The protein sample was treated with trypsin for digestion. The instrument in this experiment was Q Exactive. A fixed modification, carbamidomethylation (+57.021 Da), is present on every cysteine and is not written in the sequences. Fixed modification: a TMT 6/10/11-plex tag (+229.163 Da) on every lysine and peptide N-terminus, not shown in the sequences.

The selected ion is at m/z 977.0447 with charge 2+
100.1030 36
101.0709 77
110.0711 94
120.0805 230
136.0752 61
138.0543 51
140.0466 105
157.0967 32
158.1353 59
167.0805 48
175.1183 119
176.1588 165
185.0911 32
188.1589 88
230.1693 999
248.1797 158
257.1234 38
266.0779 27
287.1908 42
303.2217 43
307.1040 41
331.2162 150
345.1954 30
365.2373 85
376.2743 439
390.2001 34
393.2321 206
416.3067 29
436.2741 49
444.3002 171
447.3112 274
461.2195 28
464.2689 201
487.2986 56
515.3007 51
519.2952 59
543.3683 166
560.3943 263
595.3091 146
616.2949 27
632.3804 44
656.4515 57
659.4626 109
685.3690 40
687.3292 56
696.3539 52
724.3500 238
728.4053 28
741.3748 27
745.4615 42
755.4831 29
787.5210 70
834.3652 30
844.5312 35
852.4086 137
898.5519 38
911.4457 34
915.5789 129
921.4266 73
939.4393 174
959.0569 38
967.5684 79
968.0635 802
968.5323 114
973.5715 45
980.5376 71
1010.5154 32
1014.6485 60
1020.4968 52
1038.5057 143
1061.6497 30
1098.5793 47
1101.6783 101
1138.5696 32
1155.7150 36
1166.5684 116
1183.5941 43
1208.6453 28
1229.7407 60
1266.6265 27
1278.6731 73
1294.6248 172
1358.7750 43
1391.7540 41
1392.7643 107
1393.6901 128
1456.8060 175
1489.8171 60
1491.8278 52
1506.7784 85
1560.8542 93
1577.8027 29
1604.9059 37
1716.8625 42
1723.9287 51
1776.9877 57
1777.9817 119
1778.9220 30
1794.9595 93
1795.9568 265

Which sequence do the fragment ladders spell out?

With a charge of 2+, the precursor at m/z 977.0447 amounts to 1952.075 Da as a neutral molecule.

Here is the y series, read from the C-terminus and starting from water plus a proton (19.018):
y1 376.2743: +357.2565 = K(+229.16)
y2 447.3112: +71.0369 = A
y3 560.3943: +113.0831 = L/I
y4 659.4626: +99.0683 = V
y5 787.5210: +128.0584 = Q
y6 915.5789: +128.0579 = Q
y7 1014.6485: +99.0696 = V
y8 1101.6783: +87.0298 = S
y9 1229.7407: +128.0624 = Q
y10 1358.7750: +129.0343 = E
y11 1489.8171: +131.0421 = M
y12 1560.8542: +71.0371 = A
Last y -> MH+ (whole peptide): 392.23 = Y with the terminal +229.16

Reading from the N-terminal end, the b series starts at a proton (1.007):
b1 393.2321: +392.2248 = Y with the terminal +229.16
b2 464.2689: +71.0368 = A
b3 595.3091: +131.0402 = M
b4 724.3500: +129.0409 = E
b5 852.4086: +128.0586 = Q
b6 939.4393: +87.0307 = S
b7 1038.5057: +99.0664 = V
b8 1166.5684: +128.0627 = Q
b9 1294.6248: +128.0564 = Q
b10 1393.6901: +99.0653 = V
b11 1506.7784: +113.0883 = L/I
b12 1577.8027: +71.0243 = A
Step from the final b ion to the whole peptide (MH+ - H2O): 357.27 = K(+229.16)

Peptide matched to the spectrum: YAMEQSVQQVLAK, computed mass 1952.081 Da. The masses do not tell L from I, so that choice is not read from the ladders.

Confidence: 0.99
What each peak is:
y1	376.27
y2	447.31
y3	560.39
y4	659.46
y5	787.52
y6	915.58
y7	1014.65
y8	1101.68
y9	1229.74
y10	1358.78
y11	1489.82
y12	1560.85
b1	393.23
b2	464.27
b3	595.31
b4	724.35
b5	852.41
b6	939.44
b7	1038.51
b8	1166.57
b9	1294.62
b10	1393.69
b11	1506.78
b12	1577.80
y3-NH3	543.37
y6-NH3	898.55
b6-H2O	921.43
b7-H2O	1020.50
a1	365.24
a2	436.27
a4	696.35
a6	911.45
a7	1010.52
a8	1138.57
a9	1266.63
precursor-NH3++	968.53
internal QQ	257.12
immonium Q	101.07
immonium Y	136.08
whole tag	230.17